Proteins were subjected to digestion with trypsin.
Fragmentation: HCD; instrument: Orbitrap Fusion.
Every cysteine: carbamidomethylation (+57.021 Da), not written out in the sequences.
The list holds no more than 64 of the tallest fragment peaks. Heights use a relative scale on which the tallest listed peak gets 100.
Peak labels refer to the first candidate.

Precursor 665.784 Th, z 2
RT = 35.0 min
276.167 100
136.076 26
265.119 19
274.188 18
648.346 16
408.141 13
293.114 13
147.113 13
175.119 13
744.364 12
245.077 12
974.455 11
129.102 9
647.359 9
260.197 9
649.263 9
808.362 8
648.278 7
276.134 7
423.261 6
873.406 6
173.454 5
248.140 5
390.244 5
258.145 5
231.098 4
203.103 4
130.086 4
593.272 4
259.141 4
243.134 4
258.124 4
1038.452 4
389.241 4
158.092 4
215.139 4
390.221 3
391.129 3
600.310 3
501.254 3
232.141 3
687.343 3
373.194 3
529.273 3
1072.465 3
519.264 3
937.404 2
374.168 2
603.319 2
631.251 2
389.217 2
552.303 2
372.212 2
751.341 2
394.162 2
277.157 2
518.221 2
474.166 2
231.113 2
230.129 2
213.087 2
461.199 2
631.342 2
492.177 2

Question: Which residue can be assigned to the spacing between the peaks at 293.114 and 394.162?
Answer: That is a gap of 101.048, so it matches threonine (T) (residue mass 101.048).

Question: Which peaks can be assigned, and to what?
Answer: 136.08 imm Y, 158.09 y1-NH3+, 175.12 y1+, 265.12 a2+, 274.19 y2+, 293.11 b2+, 389.22 y3+, 391.13 int. AGM[Oxidation]D, 394.16 b3+, 529.27 y5-CH4SO+, 593.27 y5+, 600.31 y6-CH4SO+, 687.34 y7-CH4SO+, 744.36 y8-CH4SO+, 751.34 y7+, 808.36 y8+, 873.41 y9-CH4SO+, 937.40 y9+, 974.46 y10-CH4SO+, 1038.45 y10+

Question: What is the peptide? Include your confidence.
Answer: {"YETEGSAGM[Oxidation]DVR": "99%"}

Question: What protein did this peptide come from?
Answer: Deoxyuridine 5'-triphosphate nucleotidohydrolase (dut, Q8RER7), residues 19 to 30.

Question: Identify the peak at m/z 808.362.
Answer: The ion y8+ accounts for m/z 808.362: the last 8 residues (GSAGMDVR), charge 1+.

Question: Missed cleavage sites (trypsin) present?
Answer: Count: 0.

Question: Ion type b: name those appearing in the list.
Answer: b2 and b3.